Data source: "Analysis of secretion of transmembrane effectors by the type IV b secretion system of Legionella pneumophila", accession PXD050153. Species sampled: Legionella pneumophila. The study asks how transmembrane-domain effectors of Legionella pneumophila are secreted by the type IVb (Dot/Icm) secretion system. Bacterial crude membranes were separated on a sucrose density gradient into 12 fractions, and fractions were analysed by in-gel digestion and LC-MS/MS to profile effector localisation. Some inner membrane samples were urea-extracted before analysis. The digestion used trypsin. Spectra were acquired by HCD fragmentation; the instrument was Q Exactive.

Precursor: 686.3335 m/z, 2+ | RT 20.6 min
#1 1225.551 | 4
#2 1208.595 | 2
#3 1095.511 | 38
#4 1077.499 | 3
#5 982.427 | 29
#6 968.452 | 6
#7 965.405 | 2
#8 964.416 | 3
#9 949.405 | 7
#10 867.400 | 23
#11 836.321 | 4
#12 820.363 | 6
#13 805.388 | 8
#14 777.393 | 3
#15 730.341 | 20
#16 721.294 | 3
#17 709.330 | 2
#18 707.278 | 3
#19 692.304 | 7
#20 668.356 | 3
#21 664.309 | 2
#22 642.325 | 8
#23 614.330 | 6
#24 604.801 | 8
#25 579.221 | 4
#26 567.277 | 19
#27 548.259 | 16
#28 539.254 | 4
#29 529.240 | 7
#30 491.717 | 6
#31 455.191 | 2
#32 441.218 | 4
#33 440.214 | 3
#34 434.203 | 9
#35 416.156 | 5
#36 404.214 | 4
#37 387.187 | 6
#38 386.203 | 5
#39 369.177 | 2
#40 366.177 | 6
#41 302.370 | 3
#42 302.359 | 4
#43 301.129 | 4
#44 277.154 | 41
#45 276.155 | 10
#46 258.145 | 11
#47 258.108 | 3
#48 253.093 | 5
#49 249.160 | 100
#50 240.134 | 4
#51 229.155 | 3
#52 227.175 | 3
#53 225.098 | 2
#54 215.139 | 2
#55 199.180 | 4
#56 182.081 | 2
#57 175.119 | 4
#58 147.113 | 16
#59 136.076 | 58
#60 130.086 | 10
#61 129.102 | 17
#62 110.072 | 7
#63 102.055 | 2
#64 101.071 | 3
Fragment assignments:
m/z 249.160: a2+
m/z 136.076: imm(Y)
m/z 277.154: b2+
m/z 1095.511: y8+
m/z 982.427: y7+
m/z 867.400: y6+
m/z 730.341: y5+
m/z 567.277: y4+
m/z 129.102: y1-H2O+
m/z 548.259: y8++
m/z 147.113: y1+
m/z 258.145: y2-H2O+
m/z 130.086: y1-NH3+
m/z 276.155: y2+
m/z 434.203: y6++
m/z 604.801: y9++
m/z 642.325: b5+
m/z 805.388: b6+
m/z 529.240: int(IDHY)
m/z 110.072: imm(H)
m/z 968.452: b7+
m/z 387.187: y3-NH3+
m/z 366.177: int(IDH)
m/z 614.330: a5+
m/z 491.717: y7++
m/z 416.156: int(DHY)
m/z 253.093: int(DH)
m/z 386.203: y3-H2O+
m/z 404.214: y3+
m/z 539.254: y8-H2O++
m/z 199.180: int(II-CO)
m/z 579.221: int(DHYY)
m/z 301.129: int(HY)
m/z 1225.551: b9+
m/z 1077.499: y8-H2O+
m/z 227.175: int(II)
m/z 777.393: a6+
m/z 101.071: imm(Q)
m/z 964.416: y7-H2O+
m/z 258.108: int(QE)
m/z 102.055: imm(E)
m/z 455.191: int(YYQ)
m/z 225.098: int(DH-CO)
m/z 965.405: y7-NH3+
m/z 1208.595: y9+
Putative peptide: YIIDHYYQEK [0.99]
PTMs: none
Elemental formula: C65H90N14O19
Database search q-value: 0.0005
Precursor neutral mass: 1370.652 Da